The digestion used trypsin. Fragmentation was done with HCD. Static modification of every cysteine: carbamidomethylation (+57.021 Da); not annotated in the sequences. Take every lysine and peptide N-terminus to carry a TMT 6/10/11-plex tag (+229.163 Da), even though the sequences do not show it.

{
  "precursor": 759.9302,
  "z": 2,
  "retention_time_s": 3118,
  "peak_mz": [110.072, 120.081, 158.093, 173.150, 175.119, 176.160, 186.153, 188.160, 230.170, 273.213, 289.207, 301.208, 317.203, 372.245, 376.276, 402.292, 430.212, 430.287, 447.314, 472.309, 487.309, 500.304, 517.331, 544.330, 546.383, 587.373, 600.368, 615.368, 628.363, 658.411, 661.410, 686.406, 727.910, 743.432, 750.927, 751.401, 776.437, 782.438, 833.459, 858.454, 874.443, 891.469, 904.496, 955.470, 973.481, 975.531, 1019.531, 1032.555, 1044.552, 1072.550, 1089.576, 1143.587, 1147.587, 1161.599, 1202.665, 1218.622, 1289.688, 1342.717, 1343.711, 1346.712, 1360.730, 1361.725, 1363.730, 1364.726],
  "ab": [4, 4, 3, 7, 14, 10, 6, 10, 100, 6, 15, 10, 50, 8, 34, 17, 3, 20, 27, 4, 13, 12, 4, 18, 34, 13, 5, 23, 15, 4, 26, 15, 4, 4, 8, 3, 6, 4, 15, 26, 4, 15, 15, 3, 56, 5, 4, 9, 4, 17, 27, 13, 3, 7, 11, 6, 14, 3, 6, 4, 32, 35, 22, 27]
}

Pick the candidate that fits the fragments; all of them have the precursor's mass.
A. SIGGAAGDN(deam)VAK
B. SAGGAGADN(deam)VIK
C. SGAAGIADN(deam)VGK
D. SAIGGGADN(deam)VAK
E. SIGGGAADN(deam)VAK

A
Matching the b and y ions to the spectrum gives 22 for A, 4 for B, 6 for C, 14 for D and 18 for E.

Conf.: near certain, 99%
Peak annotations:
- 376.276: y1
- 447.314: y2
- 546.383: y3
- 661.410: y4
- 776.437: y5
- 833.459: y6
- 904.496: y7
- 975.531: y8
- 1032.555: y9
- 1089.576: y10
- 1202.665: y11
- 317.203: b1
- 430.287: b2
- 487.309: b3
- 544.330: b4
- 615.368: b5
- 686.406: b6
- 743.432: b7
- 858.454: b8
- 973.481: b9
- 1072.550: b10
- 1143.587: b11
- 955.470: b9-H2O
- 289.207: a1
- 402.292: a2
- 587.373: a5
- 658.411: a6
- 1044.552: a10
- 750.927: parent-H2O 2+
- 230.170: intact tag